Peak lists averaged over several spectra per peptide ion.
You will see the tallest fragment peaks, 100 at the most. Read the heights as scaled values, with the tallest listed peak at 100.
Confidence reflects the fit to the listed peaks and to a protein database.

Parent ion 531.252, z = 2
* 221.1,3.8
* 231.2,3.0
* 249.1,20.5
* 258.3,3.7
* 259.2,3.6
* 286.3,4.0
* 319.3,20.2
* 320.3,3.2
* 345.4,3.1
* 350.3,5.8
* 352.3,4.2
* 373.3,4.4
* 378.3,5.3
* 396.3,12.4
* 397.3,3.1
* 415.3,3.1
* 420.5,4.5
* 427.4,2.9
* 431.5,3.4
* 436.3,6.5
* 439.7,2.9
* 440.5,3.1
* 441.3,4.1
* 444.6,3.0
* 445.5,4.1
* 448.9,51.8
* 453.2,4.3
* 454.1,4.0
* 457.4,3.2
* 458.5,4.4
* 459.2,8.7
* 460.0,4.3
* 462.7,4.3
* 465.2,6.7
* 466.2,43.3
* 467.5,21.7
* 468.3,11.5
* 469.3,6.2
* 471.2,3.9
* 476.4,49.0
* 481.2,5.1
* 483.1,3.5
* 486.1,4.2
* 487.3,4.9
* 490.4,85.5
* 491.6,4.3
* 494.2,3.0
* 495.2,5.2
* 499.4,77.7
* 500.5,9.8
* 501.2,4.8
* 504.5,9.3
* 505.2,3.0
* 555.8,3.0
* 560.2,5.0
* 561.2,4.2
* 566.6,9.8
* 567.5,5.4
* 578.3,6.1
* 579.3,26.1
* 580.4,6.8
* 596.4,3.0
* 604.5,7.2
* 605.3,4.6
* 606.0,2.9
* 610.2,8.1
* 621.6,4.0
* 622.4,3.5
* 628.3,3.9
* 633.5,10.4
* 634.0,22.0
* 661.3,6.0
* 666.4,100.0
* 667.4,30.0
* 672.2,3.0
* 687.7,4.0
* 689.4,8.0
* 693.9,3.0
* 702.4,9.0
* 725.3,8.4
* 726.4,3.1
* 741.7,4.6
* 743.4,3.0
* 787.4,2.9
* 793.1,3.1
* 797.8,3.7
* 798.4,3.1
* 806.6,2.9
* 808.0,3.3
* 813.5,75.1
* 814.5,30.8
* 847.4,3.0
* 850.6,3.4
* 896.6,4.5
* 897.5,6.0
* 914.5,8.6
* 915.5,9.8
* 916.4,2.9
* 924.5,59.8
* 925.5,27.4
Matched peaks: a2 at 221.1 | b2-H2O at 231.2 | b2 at 249.1 | y3 at 319.3 | b3-H2O at 378.3 | b3 at 396.3 | b3 M+1 at 397.3 | b4-H2O at 465.2 | y4 at 466.2 | b5-H2O at 578.3 | y5 at 579.3 | y5 M+1 at 580.4 | b5 at 596.4 | y6 at 666.4 | y6 M+1 at 667.4 | b6-H2O at 725.3 | b6-H2O M+1 at 726.4 | b6 at 743.4 | y7 at 813.5 | y7 M+1 at 814.5 | y8 at 914.5 | b8 at 915.5 | b8 M+1 at 916.4
Leading candidate: M[Oxidation]TFSLFGDK (confidence 0.99)
Monoisotopic mass: 1060.4899 Da; From protein: Valine--pyruvate aminotransferase (avtA, P09053); Position in protein: 1-9; Order not fixed by the main ion series: G7-D8

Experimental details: Sample from Escherichia coli. Dissociation method: CID. MS2 resolution: low (0.5 m/z tolerance).